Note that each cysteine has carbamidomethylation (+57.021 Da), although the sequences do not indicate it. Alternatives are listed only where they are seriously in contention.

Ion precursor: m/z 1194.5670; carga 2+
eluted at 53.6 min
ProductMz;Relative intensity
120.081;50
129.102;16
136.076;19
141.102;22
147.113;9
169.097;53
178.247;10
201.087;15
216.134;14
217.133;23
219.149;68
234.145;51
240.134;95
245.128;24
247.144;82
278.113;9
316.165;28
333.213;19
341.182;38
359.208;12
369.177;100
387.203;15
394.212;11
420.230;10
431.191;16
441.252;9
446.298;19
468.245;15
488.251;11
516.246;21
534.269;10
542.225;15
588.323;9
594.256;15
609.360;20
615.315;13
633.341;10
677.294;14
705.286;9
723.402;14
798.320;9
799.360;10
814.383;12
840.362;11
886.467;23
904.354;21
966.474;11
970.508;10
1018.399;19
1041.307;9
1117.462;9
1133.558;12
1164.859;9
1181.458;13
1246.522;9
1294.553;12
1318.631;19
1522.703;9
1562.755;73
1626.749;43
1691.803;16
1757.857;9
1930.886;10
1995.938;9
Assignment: VFFPAAEPFGEYM[Oxidation]YNYLVSK, almost certain
PTMs: oxidation on M13
Molecular formula: C116H158N22O31S
Residues whose order the peaks leave open: V1-F2, P4-A6, P8-M13
Peak annotations: imm. F at 120.08, y1-H2O at 129.10, imm. Y at 136.08, y1 at 147.11, y2-H2O at 216.13, a2 at 219.15, y2 at 234.15, internal-PAA at 240.13, b2 at 247.14, internal-FPA at 316.17, y3 at 333.21, internal-PAAE at 369.18, internal-FPAA at 387.20, b3 at 394.21, internal-EPFG at 431.19, y4 at 446.30, internal-PFGEY at 594.26, y5 at 609.36, b6 at 633.34, y6 at 723.40, y7 at 886.47, y11-CH4SO at 1318.63, y13-CH4SO at 1562.76, y13 at 1626.75, y14-CH4SO at 1691.80

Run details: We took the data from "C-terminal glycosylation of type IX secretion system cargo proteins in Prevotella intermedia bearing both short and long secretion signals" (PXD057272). The sample was sourced from Prevotella intermedia ATCC 25611 = DSM 20706. Anaerobic culture 24 h; membrane, vesicle and culture fluid fractions; partial TFMS deglycosylation; SDS-PAGE into 12 gel segments, in-gel trypsin digestion; nanoLC-MS/MS on Orbitrap Fusion Lumos with FAIMS (-25/-45 V), HCD and targeted CID. Conditions of this sample: strain: ATCC 25611; medium: brain-heart infusion and tryptic soy broth with hemin, vitamin K and cysteine; time: 24 h growth. Proteins were cut into peptides with trypsin. Instrument used: Orbitrap Fusion Lumos.